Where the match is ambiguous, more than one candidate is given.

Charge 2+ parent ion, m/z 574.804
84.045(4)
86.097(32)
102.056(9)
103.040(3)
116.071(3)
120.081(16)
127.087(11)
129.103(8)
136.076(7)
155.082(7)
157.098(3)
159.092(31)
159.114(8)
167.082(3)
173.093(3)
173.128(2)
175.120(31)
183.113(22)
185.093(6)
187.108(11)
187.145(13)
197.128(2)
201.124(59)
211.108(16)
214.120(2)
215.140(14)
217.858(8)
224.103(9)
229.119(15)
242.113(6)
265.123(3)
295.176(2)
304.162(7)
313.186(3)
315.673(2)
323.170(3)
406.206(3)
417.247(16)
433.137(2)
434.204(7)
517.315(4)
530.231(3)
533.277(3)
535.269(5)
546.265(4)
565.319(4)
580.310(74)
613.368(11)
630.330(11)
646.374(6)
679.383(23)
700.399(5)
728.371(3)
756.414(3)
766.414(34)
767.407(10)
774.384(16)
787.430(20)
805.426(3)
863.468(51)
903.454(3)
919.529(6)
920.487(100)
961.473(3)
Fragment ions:
175.120  y1 +R
304.162  y2 +E
417.247  y3 +L
580.310  y4 +Y
679.383  y5 +V
766.414  y6 +S
863.468  y7 +P
920.487  y8 +G
229.119  b2 +EV
903.454  y8-NH3
211.108  b2-H2O
102.056  a1
201.124  a2
127.087  internal GP-CO
129.103  internal VG-CO
155.082  internal GP
157.098  internal VG
159.114  internal SV-CO
167.082  internal PS-H2O
185.093  internal PS
187.108  internal SV
224.103  internal GPS-H2O
242.113  internal GPS
84.045  imm. E-H2O
86.097  imm. L/I
136.076  imm. Y
Possible sequences:
- EVGPSVYLER (prob. 99%)
PTMs: none; Elemental formula: C51H81N13O17; Calculated monoisotopic mass: 1147.5873 Da; Share of listed intensity explained: 68%; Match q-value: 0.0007; Species: Homo sapiens; Precursor neutral mass: 1147.593 Da; Order not fixed by the main ion series: E1-V2

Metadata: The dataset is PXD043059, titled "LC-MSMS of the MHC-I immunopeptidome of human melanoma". Sample: Homo sapiens. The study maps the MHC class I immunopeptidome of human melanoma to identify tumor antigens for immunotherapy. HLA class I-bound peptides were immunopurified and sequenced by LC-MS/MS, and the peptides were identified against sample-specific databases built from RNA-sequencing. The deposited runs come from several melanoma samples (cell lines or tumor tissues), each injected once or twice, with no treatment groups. Conditions of this sample: extract: MHC class I immunoprecipitated peptides. Note that the peptides were measured with no protease digestion. Instrument of acquisition: orbitrap.